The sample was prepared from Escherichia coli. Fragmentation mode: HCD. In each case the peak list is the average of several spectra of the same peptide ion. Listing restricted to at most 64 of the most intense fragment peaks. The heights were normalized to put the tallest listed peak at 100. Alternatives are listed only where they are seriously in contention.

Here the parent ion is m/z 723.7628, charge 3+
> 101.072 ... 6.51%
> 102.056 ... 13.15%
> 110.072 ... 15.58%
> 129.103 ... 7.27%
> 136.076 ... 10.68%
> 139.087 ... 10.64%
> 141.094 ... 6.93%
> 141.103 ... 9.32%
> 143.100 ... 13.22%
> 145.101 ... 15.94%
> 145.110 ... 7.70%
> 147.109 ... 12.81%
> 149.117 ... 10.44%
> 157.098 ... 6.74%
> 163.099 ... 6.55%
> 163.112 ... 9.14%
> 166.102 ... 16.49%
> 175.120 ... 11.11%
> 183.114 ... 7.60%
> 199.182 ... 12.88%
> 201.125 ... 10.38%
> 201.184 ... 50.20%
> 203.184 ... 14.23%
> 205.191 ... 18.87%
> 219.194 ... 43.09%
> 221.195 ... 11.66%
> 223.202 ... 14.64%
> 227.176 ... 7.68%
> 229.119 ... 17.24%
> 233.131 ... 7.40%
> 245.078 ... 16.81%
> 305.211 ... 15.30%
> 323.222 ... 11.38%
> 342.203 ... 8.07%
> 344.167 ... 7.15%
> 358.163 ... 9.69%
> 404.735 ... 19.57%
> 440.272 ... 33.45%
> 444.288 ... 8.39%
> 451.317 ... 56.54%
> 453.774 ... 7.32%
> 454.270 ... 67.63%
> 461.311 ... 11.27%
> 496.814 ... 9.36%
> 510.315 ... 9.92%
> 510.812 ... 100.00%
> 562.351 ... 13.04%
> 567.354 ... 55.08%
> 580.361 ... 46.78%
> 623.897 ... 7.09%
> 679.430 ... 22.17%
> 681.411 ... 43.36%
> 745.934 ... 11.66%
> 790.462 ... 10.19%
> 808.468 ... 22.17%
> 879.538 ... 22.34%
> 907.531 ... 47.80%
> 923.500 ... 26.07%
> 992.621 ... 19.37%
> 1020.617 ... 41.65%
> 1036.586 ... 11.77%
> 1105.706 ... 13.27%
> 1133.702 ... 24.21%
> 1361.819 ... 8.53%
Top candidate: [+304.2054]-RPYSVILLDEVEK[+304.2054]
Certainty: firm, 99%
Other candidates: none
PTMs: an iTRAQ 8-plex tag on the N-terminus and an iTRAQ 8-plex tag on K13 | Formula: C85[13C]14H165N23[15N]2O28 | Calculated mass: 2168.2666 Da | Explained intensity: 66% | Backbone bonds with an ion: 10 of 12 | Taxon: Escherichia coli
Peak identities: imm. E 102.056; imm. Y 136.076; int IL-CO 199.182; int LD-CO 201.125; int IL 227.176; int LD 229.119; int DE 245.078; intact tag 305.211; int LLD 342.203; int LDE 358.163; b4 2+ 404.735; y1 451.317; b5 2+ 454.270; b1 461.311; b6 2+ 510.812; y2-H2O 562.351; b7 2+ 567.354; y2 580.361; b8 2+ 623.897; y3 679.430; b9 2+ 681.411; b10 2+ 745.934; y4-H2O 790.462; b4 808.468; a5 879.538; b5 907.531; y5 923.500; a6 992.621; b6 1020.617; y6 1036.586; a7 1105.706; b7 1133.702; b9 1361.819